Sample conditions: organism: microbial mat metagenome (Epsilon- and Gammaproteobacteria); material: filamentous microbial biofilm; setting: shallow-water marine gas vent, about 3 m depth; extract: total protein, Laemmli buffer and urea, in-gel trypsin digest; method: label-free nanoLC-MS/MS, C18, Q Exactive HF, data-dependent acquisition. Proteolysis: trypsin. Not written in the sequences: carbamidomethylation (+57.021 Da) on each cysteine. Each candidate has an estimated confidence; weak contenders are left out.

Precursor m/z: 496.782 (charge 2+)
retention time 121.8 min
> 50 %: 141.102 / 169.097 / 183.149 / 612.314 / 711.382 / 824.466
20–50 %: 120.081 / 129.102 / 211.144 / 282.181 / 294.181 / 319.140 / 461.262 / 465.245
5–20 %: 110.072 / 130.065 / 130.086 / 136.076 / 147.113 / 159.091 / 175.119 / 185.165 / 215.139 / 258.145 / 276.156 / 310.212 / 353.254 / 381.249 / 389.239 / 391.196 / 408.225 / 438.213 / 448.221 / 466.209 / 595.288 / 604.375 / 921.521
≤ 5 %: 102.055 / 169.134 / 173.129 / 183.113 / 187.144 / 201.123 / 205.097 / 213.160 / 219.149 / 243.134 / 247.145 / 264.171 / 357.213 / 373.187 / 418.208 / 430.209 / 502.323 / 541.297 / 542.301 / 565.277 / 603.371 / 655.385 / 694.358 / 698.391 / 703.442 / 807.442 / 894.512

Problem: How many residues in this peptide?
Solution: It contains 9 residues.

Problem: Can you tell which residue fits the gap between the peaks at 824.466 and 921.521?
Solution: The interval measures 97.055 and matches proline (P), residue mass 97.053.

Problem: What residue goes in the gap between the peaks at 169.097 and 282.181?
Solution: The difference is 113.084, which corresponds to leucine or isoleucine (L/I), residue mass 113.084.

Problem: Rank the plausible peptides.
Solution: APLVFGNFK
Match confidence: confident

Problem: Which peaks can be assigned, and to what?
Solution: 120.081 (Imm-F), 129.102 (y1-H2O), 130.086 (y1-NH3), 141.102 (a2), 147.113 (y1), 169.097 (b2), 183.149 (int(PL-CO)), 185.165 (int(LV-CO)), 205.097 (int(FG)), 211.144 (int(PL)), 213.160 (int(LV)), 219.149 (int(VF-CO)), 247.145 (int(VF)), 264.171 (b3-H2O), 282.181 (b3), 294.181 (y2), 310.212 (int(PLV)), 319.140 (int(FGN)), 353.254 (a4), 381.249 (b4), 391.196 (y3-NH3), 408.225 (y3), 418.208 (int(VFGN)), 448.221 (y4-NH3), 461.262 (y8++), 465.245 (y4), 466.209 (int(FGNF)), 595.288 (y5-NH3), 612.314 (y5), 694.358 (y6-NH3), 711.382 (y6), 807.442 (y7-NH3), 824.466 (y7), 921.521 (y8)

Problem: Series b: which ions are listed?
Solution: b2, b3 and b4.